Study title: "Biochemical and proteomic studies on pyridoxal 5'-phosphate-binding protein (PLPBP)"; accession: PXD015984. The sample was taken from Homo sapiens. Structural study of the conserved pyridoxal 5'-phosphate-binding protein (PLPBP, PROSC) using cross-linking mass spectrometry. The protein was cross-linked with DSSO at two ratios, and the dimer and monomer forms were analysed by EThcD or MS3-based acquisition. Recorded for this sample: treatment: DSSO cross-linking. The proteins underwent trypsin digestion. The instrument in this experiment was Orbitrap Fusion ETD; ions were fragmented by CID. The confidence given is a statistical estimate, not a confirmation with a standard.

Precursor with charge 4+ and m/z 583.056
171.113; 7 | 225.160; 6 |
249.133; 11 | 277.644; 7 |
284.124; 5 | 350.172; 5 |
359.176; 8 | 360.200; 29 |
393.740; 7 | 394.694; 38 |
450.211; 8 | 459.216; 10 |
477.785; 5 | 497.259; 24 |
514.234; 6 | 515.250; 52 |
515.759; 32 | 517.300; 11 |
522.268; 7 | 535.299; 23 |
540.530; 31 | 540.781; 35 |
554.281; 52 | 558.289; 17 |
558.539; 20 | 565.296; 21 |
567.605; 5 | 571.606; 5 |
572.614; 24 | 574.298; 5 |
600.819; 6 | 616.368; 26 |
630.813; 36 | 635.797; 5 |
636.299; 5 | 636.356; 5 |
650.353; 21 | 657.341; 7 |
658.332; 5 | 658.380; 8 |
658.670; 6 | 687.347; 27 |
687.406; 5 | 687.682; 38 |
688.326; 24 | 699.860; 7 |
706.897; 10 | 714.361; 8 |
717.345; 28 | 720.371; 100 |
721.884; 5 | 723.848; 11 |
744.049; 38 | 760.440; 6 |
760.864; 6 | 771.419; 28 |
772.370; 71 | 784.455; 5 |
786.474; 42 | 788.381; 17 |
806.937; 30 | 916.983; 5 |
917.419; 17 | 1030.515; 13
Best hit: VAVSKTK(+72.02)PADMVIEAYGHGQR
Confidence in the match: likely
Alternative assignments: VAVSK(+72.02)TKPADMVIEAYGHGQR (unlikely)
The peaks do not settle the modification site.
Organism: Homo sapiens
Identified fragments for the first candidate:
y19(3+): 720.37
y14(2+): 772.37
y5: 554.28
y14(3+): 515.25
b7: 786.47
y7(2+): 394.69
y20(3+): 744.05
y18(3+) iso1: 687.68
y11(2+): 630.81
y19(4+) iso1: 540.78
y9(2+): 515.76
y19(4+): 540.53
b15(2+): 806.94
y3: 360.20
y6: 717.35
b14(2+): 771.42
y18(3+): 687.35
y4: 497.26
y12(2+): 688.33
b10(2+): 535.30
b12(2+): 650.35
y10(2+): 565.30
y20(4+) iso1: 558.54
y20(4+): 558.29
y7: 788.38
y8: 917.42
y9: 1030.52
y13(2+): 723.85
y4(2+): 249.13
int(SKTK(+72.02)): 517.30
y8(2+): 459.22
b13(2+): 706.90
y6(2+): 359.18
y8-H2O(2+): 450.21
b18(3+): 657.34
y5(2+): 277.64
b2: 171.11
b7(2+): 393.74
y17(3+) iso1: 658.67
b11(2+): 600.82
int(PADMV): 514.23
int(PAD): 284.12
y17(3+): 658.33
b9(2+): 477.79
b17(2+): 916.98